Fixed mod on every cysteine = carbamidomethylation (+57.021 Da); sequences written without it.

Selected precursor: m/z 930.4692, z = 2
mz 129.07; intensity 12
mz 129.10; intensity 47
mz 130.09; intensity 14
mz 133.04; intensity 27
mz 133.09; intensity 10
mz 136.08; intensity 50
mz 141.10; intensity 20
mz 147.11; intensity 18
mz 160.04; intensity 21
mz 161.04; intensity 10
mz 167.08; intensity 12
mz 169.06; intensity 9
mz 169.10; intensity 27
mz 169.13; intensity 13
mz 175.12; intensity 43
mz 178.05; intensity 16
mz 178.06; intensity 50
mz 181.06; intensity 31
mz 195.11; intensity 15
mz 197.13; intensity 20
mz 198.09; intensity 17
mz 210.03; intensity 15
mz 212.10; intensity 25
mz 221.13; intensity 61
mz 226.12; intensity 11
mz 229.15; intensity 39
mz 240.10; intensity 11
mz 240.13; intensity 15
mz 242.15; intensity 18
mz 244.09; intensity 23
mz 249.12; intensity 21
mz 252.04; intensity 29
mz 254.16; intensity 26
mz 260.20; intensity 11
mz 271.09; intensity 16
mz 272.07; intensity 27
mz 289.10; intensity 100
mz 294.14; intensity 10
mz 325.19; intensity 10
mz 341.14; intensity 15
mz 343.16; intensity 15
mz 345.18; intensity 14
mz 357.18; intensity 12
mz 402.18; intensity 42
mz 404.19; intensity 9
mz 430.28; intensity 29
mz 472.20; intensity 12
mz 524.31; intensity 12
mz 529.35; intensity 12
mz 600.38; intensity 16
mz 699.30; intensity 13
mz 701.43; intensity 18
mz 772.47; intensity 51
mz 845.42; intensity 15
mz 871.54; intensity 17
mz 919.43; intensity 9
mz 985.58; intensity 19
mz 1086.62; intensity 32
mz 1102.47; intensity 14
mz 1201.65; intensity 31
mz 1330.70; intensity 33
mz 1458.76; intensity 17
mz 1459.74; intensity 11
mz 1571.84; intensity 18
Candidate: CQLQEDTNVATAVAAIR
Conf.: very strong
Calculated mass: 1858.9207 Da
Precursor error: +1.7 ppm
Share of listed intensity explained: 39%
Cleavages seen: 13 of 16
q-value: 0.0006
Order not fixed by the main ion series: C1-Q2, A14-I16
Peak assignments: {"a1": 133.04, "y1": 175.12, "int. AVA": 242.15, "b2-H2O": 271.09, "b2-NH3": 272.07, "b2": 289.10, "b3": 402.18, "y4": 430.28, "y5": 529.35, "y6": 600.38, "y7": 701.43, "y8": 772.47, "y9": 871.54, "y10": 985.58, "y11": 1086.62, "y12": 1201.65, "y13": 1330.70, "y14": 1458.76, "y15": 1571.84}

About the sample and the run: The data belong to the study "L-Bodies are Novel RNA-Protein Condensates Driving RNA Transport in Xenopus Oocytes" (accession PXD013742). Origin (species): Xenopus laevis. Conditions of this sample: material: oocyte lysate, cross-linked, size-exclusion void-volume fractions; time: stage II oocyte. The proteins were cleaved with trypsin. MS instrument: Q Exactive.